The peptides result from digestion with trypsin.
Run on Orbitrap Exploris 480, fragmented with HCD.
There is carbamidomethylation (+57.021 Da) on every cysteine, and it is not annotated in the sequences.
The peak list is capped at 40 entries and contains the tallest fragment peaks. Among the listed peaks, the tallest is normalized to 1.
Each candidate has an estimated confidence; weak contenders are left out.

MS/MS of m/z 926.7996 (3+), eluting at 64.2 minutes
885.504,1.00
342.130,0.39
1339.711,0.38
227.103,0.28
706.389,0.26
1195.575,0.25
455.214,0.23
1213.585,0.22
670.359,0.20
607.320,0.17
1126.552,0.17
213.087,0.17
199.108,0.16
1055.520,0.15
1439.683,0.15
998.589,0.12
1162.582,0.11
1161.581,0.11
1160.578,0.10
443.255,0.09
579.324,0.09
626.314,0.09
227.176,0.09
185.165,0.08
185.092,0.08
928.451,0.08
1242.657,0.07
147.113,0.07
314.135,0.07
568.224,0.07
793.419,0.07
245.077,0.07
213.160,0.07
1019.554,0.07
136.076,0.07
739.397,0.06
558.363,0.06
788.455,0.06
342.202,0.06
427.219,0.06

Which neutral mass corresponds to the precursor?
2777.377 Da = 3 × (m/z − 1.00728).

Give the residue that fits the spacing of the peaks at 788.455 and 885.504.
The gap amounts to 97.049; the matching residue is proline (P) at residue mass 97.053.

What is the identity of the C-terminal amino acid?
Lysine, written K.

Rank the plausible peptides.
* VLEQHVSFDASPEPDELPTEANLLK - 0.99

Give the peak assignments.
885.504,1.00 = y8
342.130,0.39 = EPD internal
1339.711,0.38 = y12
227.103,0.28 = PE internal
706.389,0.26 = b6
1195.575,0.25 = b11-H2O
455.214,0.23 = PDEL internal
1213.585,0.22 = b11
670.359,0.20 = y12^2
607.320,0.17 = b5
1126.552,0.17 = b10
213.087,0.17 = PD internal
199.108,0.16 = PT internal
1055.520,0.15 = b9
1439.683,0.15 = b13
998.589,0.12 = y9
1162.582,0.11 = ?
1161.581,0.11 = ?
1160.578,0.10 = ?
443.255,0.09 = y8^2
579.324,0.09 = a5
626.314,0.09 = PTEANL internal
227.176,0.09 = LL internal
185.165,0.08 = a2
185.092,0.08 = SP internal
928.451,0.08 = ?
1242.657,0.07 = y11
147.113,0.07 = y1
314.135,0.07 = SPE internal
568.224,0.07 = PEPDE internal
793.419,0.07 = b7
245.077,0.07 = DE internal
213.160,0.07 = b2
1019.554,0.07 = ?
136.076,0.07 = ?
739.397,0.06 = ?
558.363,0.06 = y5
788.455,0.06 = y7
342.202,0.06 = b3
427.219,0.06 = ?

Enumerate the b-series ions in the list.
b2, b3, b5, b6, b7, b9, b10, b11 and b13.

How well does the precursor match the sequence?
Theoretical m/z 926.7993; mass error +0.4 ppm.

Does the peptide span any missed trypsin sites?
The peptide contains none.

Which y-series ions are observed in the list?
y1, y5, y7, y8, y9, y11 and y12.